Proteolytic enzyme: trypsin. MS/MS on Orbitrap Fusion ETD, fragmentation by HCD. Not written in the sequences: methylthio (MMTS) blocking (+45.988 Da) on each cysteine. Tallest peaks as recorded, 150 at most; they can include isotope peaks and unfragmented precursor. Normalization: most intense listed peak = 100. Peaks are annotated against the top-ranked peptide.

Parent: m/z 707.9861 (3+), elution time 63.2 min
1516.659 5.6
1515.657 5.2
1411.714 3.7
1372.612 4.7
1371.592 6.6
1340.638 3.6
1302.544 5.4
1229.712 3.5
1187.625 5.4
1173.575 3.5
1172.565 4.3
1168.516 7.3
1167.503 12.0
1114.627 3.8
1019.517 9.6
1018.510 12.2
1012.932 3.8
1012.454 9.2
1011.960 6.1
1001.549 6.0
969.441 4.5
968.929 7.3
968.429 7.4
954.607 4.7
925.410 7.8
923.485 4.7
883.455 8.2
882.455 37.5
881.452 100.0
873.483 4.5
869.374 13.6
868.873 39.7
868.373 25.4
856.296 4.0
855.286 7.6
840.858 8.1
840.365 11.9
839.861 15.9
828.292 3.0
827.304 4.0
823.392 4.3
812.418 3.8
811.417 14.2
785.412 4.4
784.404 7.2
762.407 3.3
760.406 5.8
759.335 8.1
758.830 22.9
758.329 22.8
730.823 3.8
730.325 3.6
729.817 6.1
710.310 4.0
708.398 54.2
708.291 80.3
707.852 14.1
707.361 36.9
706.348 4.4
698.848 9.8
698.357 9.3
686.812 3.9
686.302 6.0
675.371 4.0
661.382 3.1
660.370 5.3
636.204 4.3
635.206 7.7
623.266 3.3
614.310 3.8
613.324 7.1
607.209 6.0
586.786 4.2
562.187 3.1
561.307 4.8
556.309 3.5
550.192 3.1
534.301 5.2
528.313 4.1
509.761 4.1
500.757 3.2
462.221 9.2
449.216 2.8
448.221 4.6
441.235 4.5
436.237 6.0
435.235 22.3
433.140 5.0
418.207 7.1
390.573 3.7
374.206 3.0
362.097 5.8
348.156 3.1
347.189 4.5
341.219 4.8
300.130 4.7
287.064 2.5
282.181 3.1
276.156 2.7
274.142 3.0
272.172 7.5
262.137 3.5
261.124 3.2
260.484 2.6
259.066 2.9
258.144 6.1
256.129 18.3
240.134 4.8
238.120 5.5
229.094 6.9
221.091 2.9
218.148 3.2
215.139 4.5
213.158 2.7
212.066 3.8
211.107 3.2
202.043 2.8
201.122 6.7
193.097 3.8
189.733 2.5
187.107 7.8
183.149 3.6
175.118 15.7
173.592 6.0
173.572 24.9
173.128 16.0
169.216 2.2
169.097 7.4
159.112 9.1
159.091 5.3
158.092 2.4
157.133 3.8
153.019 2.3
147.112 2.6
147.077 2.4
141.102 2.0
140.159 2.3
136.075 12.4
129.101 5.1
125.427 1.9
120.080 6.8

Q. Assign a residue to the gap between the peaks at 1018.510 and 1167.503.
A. Gap of 148.993 observed, consistent with residue mass 148.997 for cysteine (C) with methylthio (MMTS) blocking.

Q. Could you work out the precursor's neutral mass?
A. It comes to 2120.936 Da, via (m/z − 1.00728) × 3.

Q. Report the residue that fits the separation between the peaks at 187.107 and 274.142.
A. The separation is 87.035, consistent with serine (S) at residue mass 87.032.

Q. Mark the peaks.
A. 120.080 (immonium F) | 136.075 (immonium Y) | 158.092 (y1-NH3+) | 159.112 (a2+) | 169.097 (b2-H2O+) | 173.128 (internal SL-CO) | 175.118 (y1+) | 187.107 (b2+) | 193.097 (internal GY-CO) | 201.122 (internal SL) | 221.091 (internal GY) | 240.134 (internal SLG-H2O) | 256.129 (b3-H2O+) | 258.144 (internal SLG) | 259.066 (internal CH-CO) | 261.124 (internal PY) | 274.142 (b3+) | 287.064 (internal CH) | 348.156 (internal PSY) | 418.207 (y3-NH3+) | 435.235 (y3+) | 436.237 (y3+ iso1) | 441.235 (y7++) | 500.757 (y8-H2O++) | 509.761 (y8++) | 534.301 (y4+) | 686.302 (y11++) | 729.817 (y12++) | 730.325 (y12++ iso1) | 730.823 (y12++ iso2) | 758.329 (y13++) | 758.830 (y13++ iso1) | 759.335 (y13++ iso2) | 784.404 (y6+) | 785.412 (y6+ iso1) | 839.861 (y14++) | 840.365 (y14++ iso1) | 868.373 (y15++) | 868.873 (y15++ iso1) | 869.374 (y15++ iso2) | 881.452 (y7+) | 882.455 (y7+ iso1) | 883.455 (y7+ iso2) | 968.429 (y17++) | 968.929 (y17++ iso1) | 1011.960 (y18++) | 1012.454 (y18++ iso1) | 1018.510 (y8+) | 1019.517 (y8+ iso1) | 1167.503 (y9+) | 1168.516 (y9+ iso1) | 1371.592 (y11+) | 1515.657 (y13+) | 1516.659 (y13+ iso1)

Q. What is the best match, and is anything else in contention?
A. VSSLGYGSGFCHPSYVPYR
Posterior probability: 0.99
Likely also present: NNALNQVVLWDK, 2+, precursor 707.38. Ions: 147.112 (y1+) | 229.094 (b2+) | 262.137 (y2+) | 300.130 (b3+) | 448.221 (y3+) | 561.307 (y4+) | 660.370 (y5+) | 1114.627 (y9+)